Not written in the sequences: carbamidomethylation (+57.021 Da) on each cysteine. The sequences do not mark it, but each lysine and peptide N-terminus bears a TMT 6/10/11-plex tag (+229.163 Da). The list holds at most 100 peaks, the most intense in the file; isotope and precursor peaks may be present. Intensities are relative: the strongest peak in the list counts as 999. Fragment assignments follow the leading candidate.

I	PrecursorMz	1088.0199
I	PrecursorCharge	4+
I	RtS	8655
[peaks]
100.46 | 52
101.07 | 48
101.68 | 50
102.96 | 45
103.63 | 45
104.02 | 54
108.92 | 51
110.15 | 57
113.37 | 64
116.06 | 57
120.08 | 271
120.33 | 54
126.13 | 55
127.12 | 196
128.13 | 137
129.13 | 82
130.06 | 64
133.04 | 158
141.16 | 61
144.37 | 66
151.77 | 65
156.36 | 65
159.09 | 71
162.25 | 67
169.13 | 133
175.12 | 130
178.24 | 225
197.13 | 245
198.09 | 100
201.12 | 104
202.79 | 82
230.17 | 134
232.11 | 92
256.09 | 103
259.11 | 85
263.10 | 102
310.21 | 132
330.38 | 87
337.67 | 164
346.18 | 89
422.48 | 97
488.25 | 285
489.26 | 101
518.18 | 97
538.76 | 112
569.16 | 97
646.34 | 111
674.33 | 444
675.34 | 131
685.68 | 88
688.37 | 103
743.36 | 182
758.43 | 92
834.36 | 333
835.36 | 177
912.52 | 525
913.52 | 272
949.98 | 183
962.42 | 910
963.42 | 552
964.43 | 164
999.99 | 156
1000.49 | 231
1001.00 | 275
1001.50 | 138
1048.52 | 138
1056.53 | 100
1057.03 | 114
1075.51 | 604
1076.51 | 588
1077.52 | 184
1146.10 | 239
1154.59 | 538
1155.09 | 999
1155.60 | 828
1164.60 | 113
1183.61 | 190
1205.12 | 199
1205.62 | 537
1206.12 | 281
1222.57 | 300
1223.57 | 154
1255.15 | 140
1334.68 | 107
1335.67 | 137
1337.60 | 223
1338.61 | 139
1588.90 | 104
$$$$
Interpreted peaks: 175.12 y1, 912.52 y5, 1164.60 y7, 999.99 y14^2+, 1056.53 y15^2+, 1154.59 y17^2+, 1205.12 y18^2+, 1334.68 y20^2+, 488.25 b2, 674.33 b3, 834.36 b4, 962.42 b5, 1075.51 b6, 1222.57 b7, 1337.60 b8, 758.43 y4-NH3, 646.34 a3, 169.13 internal-PV-CO, 197.13 internal-PV, 201.12 internal-VT, 263.10 internal-FD, 310.21 internal-PVL, 101.07 immonium Q, 120.08 immonium F, 133.04 immonium C(cam), 159.09 immonium W, 230.17 intact tag, 126.13 tag reporter, 127.12 tag reporter, 128.13 tag reporter, 129.13 tag reporter, 489.26 b2 M+1, 675.34 b3 M+1, 835.36 b4 M+1, 913.52 y5 M+1, 963.42 b5 M+1, 964.43 b5 M+2, 1000.49 y14^2+ M+1, 1001.00 y14^2+ M+2, 1001.50 y14^2+ M+3, 1057.03 y15^2+ M+1, 1076.51 b6 M+1, 1077.52 b6 M+2, 1155.09 y17^2+ M+1, 1155.60 y17^2+ M+2, 1205.62 y18^2+ M+1, 1206.12 y18^2+ M+2, 1223.57 b7 M+1, 1338.61 b8 M+1
Sequences that fit:
1. EEWCQIFDGTDACVTPVLTFEEVTQHDHNKER (0.90)
Modified residues: only the fixed ones | Elemental formula: C183[13C]8H288N48[15N]2O62S2 | Calculated monoisotopic mass: 4348.0571 Da | Error: -1.5 ppm | Backbone bonds with an ion: 15 of 31 | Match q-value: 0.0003 | Protein's organism: Felis catus | Precursor neutral mass: 4348.050 Da | Residues whose order the peaks leave open: E1-E2, G9-A12, C13-V14, P16-V17, T19-Q25, H26-D27, H28-E31

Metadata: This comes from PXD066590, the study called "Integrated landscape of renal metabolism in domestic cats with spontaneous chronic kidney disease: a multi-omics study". The sample is from Felis catus. Sample conditions: material: kidney cortex. Digestion protease: trypsin. MS instrument: Orbitrap Fusion Lumos.